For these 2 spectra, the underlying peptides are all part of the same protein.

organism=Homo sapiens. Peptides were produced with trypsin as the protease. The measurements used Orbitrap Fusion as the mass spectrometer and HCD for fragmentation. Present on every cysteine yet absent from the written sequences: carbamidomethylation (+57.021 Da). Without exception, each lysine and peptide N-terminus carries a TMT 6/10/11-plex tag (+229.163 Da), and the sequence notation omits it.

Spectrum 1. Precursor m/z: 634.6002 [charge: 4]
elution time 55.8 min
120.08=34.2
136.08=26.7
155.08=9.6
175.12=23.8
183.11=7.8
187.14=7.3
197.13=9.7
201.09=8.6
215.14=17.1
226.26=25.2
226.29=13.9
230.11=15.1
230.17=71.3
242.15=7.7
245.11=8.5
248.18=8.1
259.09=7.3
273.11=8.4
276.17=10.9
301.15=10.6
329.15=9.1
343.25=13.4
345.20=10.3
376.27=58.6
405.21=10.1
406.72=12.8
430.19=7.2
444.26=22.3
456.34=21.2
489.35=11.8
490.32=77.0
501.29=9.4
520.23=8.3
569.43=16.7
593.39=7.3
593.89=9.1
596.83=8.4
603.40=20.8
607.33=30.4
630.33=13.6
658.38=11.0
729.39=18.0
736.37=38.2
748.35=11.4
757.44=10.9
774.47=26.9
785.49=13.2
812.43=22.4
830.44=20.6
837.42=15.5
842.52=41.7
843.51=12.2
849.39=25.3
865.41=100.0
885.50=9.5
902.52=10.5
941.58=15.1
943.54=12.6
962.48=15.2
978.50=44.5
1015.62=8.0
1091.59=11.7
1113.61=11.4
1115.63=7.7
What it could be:
1. DVYEELLTQAEIQGNINK, high
Fragment assignments:
mz,ion
376.27,y1
490.32,y2
603.40,y3
774.47,y5
902.52,y6
1015.62,y7
345.20,b1
444.26,b2
607.33,b3
736.37,b4
865.41,b5
978.50,b6
1091.59,b7
757.44,y5-NH3
885.50,y6-NH3
837.42,a5
187.14,internal LT-CO
197.13,internal LT-H2O
201.09,internal AE
215.14,internal LT
230.11,internal TQ
242.15,internal IQ
259.09,internal EE
301.15,internal TQA
329.15,internal QAE
136.08,immonium Y
230.17,intact tag

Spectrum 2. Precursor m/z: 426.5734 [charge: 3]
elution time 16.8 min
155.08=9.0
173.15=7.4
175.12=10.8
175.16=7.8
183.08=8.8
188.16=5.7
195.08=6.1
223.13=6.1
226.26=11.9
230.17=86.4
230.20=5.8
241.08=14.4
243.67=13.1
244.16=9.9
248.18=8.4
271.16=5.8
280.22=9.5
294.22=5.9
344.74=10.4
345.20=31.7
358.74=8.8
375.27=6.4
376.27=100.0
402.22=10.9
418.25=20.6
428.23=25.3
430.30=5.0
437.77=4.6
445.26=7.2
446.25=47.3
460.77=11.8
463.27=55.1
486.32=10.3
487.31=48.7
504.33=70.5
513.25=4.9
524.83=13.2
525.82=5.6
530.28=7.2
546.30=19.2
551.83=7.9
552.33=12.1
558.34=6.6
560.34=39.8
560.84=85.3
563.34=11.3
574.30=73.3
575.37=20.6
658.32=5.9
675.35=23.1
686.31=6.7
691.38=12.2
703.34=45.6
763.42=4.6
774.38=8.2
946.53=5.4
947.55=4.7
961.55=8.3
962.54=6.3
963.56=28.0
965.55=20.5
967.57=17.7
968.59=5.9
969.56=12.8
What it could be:
1. DTQEAQK, high
Fragment assignments:
mz,ion
376.27,y1
504.33,y2
575.37,y3
345.20,b1
446.25,b2
574.30,b3
703.34,b4
774.38,b5
487.31,y2-NH3
244.16,y2-NH3++
428.23,b2-H2O
418.25,a2
546.30,a3
675.35,a4
230.17,intact tag

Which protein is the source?
Ras GTPase-activating-like protein IQGAP1 (IQGAP1, P46940).